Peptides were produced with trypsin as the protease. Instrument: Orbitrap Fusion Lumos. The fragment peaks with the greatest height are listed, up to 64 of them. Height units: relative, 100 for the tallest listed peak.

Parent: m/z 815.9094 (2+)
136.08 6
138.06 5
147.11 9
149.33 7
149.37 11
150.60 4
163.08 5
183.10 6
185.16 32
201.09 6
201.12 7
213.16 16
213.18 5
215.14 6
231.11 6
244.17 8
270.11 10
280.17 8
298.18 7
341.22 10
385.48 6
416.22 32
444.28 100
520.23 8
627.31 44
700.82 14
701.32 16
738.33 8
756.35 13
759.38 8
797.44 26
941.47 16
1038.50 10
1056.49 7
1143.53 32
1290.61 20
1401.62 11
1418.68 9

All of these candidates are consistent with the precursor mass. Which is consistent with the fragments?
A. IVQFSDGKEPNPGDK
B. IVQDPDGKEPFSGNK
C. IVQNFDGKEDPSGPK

Choice A, IVQFSDGKEPNPGDK. Compare the matched b and y ions: 11 for A, 5 for B and 6 for C.

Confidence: high, 99%
Fragment ions:
147.11: y1
416.22: y4
627.31: y6
756.35: y7
941.47: y9
1056.49: y10
1143.53: y11
1290.61: y12
1418.68: y13
213.16: b2
341.22: b3
1038.50: y10-H2O
520.23: y10-NH3++
1401.62: y13-NH3
700.82: y13-H2O++
701.32: y13-NH3++
185.16: a2
270.11: internal PGD